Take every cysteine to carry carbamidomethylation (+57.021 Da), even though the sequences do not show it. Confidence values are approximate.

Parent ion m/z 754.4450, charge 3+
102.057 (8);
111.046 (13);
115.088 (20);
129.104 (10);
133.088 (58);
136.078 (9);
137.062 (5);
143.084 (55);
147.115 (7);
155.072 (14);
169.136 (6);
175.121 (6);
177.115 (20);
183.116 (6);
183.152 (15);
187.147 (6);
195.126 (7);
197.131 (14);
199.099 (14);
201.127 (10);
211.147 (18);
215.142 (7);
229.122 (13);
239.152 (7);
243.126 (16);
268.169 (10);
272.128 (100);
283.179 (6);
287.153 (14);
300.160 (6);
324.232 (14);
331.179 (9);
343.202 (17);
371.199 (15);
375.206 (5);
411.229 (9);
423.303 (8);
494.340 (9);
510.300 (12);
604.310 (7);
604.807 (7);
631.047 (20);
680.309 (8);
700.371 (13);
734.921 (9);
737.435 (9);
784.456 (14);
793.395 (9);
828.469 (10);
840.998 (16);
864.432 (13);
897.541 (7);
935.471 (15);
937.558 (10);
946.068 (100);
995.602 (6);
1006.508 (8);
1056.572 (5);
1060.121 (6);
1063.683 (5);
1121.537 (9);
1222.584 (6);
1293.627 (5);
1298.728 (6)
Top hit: AAEVPIIVAVNKIDKPAANAEK - near certain, 99%
Modifications: none
Elemental formula: C101H173N27O31
Intensity explained: 58%
Cleavages seen: 11 of 21
From protein: Translation initiation factor IF-2 (infB, A0A5F0MBC6)
Protein positions: 404-425
Organism: Carnobacterium divergens
Order not fixed by the main ion series: A9-V10, N11-D14, P16-E21
Fragment annotation:
ion	m/z
imm. E	102.057
a2	115.088
y1-H2O	129.104
b2	143.084
y1	147.115
internal-VP-CO	169.136
internal-PI-CO	183.152
internal-VP	197.131
internal-EV-CO	201.127
internal-PI	211.147
internal-EV	229.122
b3	272.128
internal-AEV	300.160
internal-PII	324.232
a4	343.202
b4	371.199
internal-VPII	423.303
internal-PIIVA	494.340
y7	700.371
y14(2+)	734.921
y15(2+)	784.456
y8	828.469
y16(2+)	840.998
y17(2+)	897.541
y18-NH3(2+)	937.558
y18(2+)	946.068
y19(2+)	995.602
y20(2+)	1060.121
y12	1298.728
Looks chimeric with: LTATDAAAINEFDR (2+, m/z 754.39): y1 175.121, b2 215.142, y5 680.309, y6 793.395, y7 864.432, y8 935.471, y9 1006.508, y10 1121.537, y11 1222.584, y12 1293.627

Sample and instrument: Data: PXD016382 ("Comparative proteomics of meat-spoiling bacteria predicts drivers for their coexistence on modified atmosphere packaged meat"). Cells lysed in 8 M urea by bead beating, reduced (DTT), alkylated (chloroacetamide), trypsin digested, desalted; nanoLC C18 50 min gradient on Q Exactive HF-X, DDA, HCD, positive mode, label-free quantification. The protease here was trypsin. Mass spectrometer: Q Exactive HF-X. Fragmentation method: HCD.